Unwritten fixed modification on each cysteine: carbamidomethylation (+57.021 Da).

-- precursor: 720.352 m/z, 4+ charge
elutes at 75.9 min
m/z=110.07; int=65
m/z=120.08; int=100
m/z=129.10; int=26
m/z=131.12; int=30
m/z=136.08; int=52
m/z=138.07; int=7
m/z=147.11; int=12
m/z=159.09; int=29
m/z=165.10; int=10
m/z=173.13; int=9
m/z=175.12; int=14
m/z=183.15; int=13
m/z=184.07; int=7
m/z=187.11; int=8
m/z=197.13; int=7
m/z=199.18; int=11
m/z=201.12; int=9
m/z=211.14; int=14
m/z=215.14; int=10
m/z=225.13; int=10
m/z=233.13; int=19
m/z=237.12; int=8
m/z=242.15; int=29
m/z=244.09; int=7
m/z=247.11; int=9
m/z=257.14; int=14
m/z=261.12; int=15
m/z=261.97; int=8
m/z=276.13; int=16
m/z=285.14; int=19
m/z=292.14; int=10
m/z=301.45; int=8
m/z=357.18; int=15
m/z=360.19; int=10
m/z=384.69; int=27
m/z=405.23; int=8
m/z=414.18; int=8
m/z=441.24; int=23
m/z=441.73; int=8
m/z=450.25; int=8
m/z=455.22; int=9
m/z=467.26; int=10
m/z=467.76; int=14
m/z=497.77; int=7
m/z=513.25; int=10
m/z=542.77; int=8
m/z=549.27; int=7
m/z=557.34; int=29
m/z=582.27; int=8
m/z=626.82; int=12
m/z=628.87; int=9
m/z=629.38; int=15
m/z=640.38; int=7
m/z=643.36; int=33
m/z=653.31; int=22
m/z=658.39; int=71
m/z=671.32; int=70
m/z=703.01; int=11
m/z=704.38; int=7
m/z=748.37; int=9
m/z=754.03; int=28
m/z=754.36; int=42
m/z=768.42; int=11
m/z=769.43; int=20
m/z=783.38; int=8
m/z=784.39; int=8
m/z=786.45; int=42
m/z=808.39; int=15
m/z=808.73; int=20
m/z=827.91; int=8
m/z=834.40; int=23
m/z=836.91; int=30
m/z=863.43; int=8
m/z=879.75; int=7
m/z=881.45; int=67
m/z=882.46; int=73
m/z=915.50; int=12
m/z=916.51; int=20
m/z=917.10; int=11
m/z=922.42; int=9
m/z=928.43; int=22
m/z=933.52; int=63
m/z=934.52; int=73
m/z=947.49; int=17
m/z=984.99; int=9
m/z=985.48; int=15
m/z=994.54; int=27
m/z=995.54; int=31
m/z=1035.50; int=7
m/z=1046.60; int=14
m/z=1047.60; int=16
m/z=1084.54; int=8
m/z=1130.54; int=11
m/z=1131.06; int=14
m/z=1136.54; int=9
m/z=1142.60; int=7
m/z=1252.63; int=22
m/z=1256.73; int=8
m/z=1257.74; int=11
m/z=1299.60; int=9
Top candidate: LQDVYPGHIGSDACLPAHLLGDMWGR (prob. 99%)
Modified residues: only the fixed ones; Matched intensity: 25%; Cleavages seen: 13 of 25; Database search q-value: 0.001; Species: Danio rerio; Observed mass: 2877.379 Da
Fragment matches:
110.07  Imm-H
136.08  Imm-Y
754.36  y13-H2O 2+
242.15  b2
159.09  Imm-W
754.03  y21 3+
834.40  y7
928.43  y17 2+
1252.63  y11
947.49  y8
357.18  b3
808.39  y22 3+
175.12  y1
626.82  y11 2+
1130.54  y21 2+
360.19  internal VYP
225.13  b2-NH3
292.14  internal PGH
984.99  y18 2+
922.42  y25 3+
542.77  y9 2+
405.23  internal PGHI
1084.54  y9
549.27  y4
879.75  y24 3+

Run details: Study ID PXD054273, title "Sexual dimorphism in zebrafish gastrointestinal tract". Organism of origin: Danio rerio. Conditions of this sample: material: gastrointestinal tract. The proteins had been digested by trypsin. Note that the data were acquired on Q Exactive HF with HCD fragmentation.